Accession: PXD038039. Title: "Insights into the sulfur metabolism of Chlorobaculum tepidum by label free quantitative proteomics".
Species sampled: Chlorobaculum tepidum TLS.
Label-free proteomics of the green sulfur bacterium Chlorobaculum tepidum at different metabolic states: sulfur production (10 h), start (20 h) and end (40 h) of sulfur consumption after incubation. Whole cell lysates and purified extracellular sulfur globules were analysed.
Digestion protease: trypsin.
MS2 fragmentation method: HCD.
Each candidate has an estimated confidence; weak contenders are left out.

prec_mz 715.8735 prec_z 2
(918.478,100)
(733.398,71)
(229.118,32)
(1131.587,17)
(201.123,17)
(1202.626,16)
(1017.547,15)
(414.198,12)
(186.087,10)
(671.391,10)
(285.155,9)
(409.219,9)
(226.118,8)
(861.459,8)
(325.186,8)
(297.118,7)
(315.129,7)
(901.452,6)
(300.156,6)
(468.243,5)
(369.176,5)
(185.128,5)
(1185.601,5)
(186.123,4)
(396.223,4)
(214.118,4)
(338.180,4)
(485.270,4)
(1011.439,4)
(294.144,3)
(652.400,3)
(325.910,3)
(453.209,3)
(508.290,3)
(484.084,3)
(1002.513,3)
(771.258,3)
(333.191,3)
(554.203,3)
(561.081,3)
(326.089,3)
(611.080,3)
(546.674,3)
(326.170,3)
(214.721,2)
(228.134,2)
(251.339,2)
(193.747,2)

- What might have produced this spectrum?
  VEANVGQPQVAYR, probability 0.99

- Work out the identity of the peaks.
  186.09 (int AN) | 186.12 (int NV-CO) | 201.12 (a2) | 214.12 (int NV) | 226.12 (int QP) | 228.13 (int QV) | 229.12 (b2) | 285.16 (int ANV) | 297.12 (int EAN-H2O) | 300.16 (b3) | 315.13 (int EAN) | 325.19 (int PQV) | 338.18 (y2) | 396.22 (int PQVA) | 409.22 (y3) | 414.20 (b4) | 508.29 (y4) | 733.40 (y6) | 861.46 (y7) | 901.45 (y8-NH3) | 918.48 (y8) | 1017.55 (y9) | 1131.59 (y10) | 1185.60 (y11-NH3) | 1202.63 (y11)

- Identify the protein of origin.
  Elongation factor G (fusA-1, Q8KAG9), residues 479 to 491.